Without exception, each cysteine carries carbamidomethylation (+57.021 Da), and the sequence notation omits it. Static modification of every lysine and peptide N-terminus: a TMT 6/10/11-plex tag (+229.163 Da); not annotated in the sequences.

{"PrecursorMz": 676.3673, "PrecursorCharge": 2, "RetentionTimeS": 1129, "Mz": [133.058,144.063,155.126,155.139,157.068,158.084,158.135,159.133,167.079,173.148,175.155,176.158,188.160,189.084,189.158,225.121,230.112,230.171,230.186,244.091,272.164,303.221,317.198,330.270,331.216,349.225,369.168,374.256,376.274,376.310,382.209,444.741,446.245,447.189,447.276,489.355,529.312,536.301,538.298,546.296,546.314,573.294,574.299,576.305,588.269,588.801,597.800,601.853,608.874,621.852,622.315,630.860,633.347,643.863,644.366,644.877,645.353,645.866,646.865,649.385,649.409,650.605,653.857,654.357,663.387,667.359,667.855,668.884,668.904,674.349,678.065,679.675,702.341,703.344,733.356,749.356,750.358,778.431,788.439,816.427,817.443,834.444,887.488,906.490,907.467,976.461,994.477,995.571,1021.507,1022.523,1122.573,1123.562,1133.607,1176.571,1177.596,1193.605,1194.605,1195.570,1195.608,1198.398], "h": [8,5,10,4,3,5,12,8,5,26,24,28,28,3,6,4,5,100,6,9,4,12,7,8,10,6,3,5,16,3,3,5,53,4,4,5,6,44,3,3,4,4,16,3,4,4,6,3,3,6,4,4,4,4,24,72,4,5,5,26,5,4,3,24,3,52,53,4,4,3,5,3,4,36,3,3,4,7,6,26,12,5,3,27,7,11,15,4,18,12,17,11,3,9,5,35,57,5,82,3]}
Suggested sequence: TDQELCK
Confidence: 55%
Also possible: SEQELCK (confidence 45%)
The evidence is split between these peptides.
Observed mass: 1350.720 Da
Peaks accounted for (top candidate): cleaved tag = 230.17 | a1 = 303.22 | b1 = 331.22 | y1 = 376.27 | y5-H2O(2+) = 444.74 | b2 = 446.25 | y2 = 536.30 | a3 = 546.31 | b3 = 574.30 | y3 = 649.39 | precursor-H2O(2+) = 667.36 | precursor-NH3(2+) = 667.86 | b4 = 703.34 | y4 = 778.43 | b5 = 816.43 | y5 = 906.49 | b6 = 976.46 | y6 = 1021.51

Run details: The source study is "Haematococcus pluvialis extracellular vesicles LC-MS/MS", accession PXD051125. The study profiles the proteins of extracellular vesicles isolated from the culture medium of the microalga Haematococcus pluvialis at three growth stages (green vegetative motile, green nonmotile, red nonmotile cyst), grown under high light and sodium acetate stress. Two biological replicates per stage were TMT-labelled, pooled, and fractionated by HPLC before LC-MS/MS. For digestion, trypsin was used.